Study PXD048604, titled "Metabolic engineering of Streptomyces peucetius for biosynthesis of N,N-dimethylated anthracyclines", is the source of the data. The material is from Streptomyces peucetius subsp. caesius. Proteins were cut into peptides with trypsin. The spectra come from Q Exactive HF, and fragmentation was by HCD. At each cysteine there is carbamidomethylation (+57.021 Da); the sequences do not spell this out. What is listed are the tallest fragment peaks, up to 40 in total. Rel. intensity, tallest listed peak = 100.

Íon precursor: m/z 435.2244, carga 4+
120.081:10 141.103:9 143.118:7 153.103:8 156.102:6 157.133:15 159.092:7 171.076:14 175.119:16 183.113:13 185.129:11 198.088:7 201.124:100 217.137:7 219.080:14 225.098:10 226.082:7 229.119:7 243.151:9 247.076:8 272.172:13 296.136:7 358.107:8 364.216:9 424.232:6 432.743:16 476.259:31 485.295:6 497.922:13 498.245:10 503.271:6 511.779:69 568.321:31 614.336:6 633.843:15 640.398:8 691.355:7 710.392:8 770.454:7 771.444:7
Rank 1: DLQDMLASHLEGRPR, probability 99%
Chemical formula: C72H120N24O24S
Theoretical neutral mass: 1736.8628 Da
Mass error: +3.3 ppm
Bond coverage: 12 of 14
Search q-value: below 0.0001
Precursor neutral mass: 1736.868 Da
Marked peaks: 157.13 internal LA-CO | 175.12 y1 | 185.13 internal LA | 201.12 a2 | 219.08 internal DM-CO | 225.10 internal SH | 229.12 b2 | 243.15 y4^2 | 247.08 internal DM | 272.17 y2 | 296.14 internal ASH | 364.22 y6^2 | 424.23 y7-NH3^2 | 432.74 y7^2 | 476.26 y8^2 | 485.30 y4 | 503.27 y9-NH3^2 | 511.78 y9^2 | 568.32 y10^2 | 614.34 y5 | 633.84 y11^2 | 691.36 y12^2 | 710.39 y6-NH3